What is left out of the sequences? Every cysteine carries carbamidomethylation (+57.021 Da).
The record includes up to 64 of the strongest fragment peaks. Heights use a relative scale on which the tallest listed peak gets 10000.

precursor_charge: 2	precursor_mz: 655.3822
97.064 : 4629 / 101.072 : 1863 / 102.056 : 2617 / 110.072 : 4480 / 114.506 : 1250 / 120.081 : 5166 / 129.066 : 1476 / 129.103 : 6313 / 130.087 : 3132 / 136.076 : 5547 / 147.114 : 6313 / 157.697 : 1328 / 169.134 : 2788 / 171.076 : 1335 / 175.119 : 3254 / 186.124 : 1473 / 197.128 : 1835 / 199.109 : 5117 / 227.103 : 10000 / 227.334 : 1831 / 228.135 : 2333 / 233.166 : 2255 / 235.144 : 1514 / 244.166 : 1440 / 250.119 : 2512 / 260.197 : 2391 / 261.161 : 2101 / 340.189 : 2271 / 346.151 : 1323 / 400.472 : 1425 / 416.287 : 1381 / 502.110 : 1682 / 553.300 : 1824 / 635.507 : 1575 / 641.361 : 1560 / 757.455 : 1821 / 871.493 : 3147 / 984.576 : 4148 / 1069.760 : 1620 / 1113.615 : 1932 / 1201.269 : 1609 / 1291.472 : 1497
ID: VPELNVQNGVLK
Estimated confidence: 99%
Lower-ranked matches: n/a
Chemical formula: C58H100N16O18 | Theoretical neutral mass: 1308.7402 Da | Matched intensity: 39% | Bonds covered: 7 of 11 | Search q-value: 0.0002 | Protein match: Splicing factor 3B subunit 1 (SF3B1, O75533) | Taxon: Homo sapiens | Residues the ladder does not order: V1-P2, V6-N8, G9-V10
Ion assignments:
101.072	immonium Q
102.056	immonium E
129.103	y1-H2O
130.087	y1-NH3
147.114	y1
169.134	a2
197.128	b2
260.197	y2
340.189	internal PEL
416.287	y4
553.300	b5
641.361	y6-NH3
757.455	y7
871.493	y8
984.576	y9
1113.615	y10

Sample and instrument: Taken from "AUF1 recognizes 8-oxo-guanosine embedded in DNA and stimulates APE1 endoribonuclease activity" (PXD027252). Organism(s): Homo sapiens. The sample: treatment: bait: dsDNA with 8-oxo-riboG. Protease for the digest: trypsin. Instrument: Q Exactive (fragmentation by HCD).